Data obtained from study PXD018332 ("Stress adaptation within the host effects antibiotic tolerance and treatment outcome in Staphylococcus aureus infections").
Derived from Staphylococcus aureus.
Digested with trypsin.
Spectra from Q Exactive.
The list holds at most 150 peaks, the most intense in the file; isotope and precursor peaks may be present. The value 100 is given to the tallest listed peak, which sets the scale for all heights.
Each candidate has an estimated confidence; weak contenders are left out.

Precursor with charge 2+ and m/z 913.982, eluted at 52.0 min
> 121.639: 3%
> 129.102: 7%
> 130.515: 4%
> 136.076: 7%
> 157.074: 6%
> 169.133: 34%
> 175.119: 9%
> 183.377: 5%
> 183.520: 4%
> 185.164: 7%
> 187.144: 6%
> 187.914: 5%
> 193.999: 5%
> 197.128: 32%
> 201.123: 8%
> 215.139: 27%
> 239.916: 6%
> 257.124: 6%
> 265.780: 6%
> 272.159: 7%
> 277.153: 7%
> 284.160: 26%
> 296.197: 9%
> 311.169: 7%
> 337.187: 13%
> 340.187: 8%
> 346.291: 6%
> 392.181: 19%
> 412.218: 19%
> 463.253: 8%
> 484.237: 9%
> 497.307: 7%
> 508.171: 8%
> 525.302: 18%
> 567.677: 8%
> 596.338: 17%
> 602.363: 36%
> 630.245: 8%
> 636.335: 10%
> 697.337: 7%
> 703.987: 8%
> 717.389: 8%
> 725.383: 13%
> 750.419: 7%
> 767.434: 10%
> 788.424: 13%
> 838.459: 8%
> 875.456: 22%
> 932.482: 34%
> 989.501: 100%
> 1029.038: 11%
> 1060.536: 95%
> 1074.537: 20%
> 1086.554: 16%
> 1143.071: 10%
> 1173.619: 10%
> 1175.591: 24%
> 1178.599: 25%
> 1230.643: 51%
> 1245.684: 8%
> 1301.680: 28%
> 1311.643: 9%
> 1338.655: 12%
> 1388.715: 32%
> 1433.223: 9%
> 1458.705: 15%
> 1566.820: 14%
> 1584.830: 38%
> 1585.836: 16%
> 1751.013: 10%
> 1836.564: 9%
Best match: EIPVSAGLAGGSADAAATLR - 99%
Elemental formula: C77H131N23O28; Intensity explained: 62%; Cleavages seen: 14 of 19; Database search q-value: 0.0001; Observed mass: 1825.949 Da; Order not shown by the fragments: E1-I2, A15-L19
Fragment assignments: 169.133 = PV-CO internal, 175.119 = y1, 197.128 = PV internal, 215.139 = a2, 284.160 = PVS internal, 340.187 = b3, 412.218 = PVSAG internal, 525.302 = PVSAGL internal, 602.363 = y6, 636.335 = b7-H2O, 717.389 = y7, 767.434 = b8, 788.424 = y8, 838.459 = b9, 875.456 = y9, 932.482 = y10, 989.501 = y11, 1060.536 = y12, 1173.619 = y13, 1230.643 = y14, 1301.680 = y15, 1388.715 = y16, 1566.820 = y18-H2O, 1584.830 = y18, 1585.836 = y18+i
Likely interfering peptide: LYDVYTGIQNGTLEDK (2+, m/z 914.95): 277.153 = b2, 392.181 = b3, 1074.537 = y10, 1175.591 = y11, 1338.655 = y12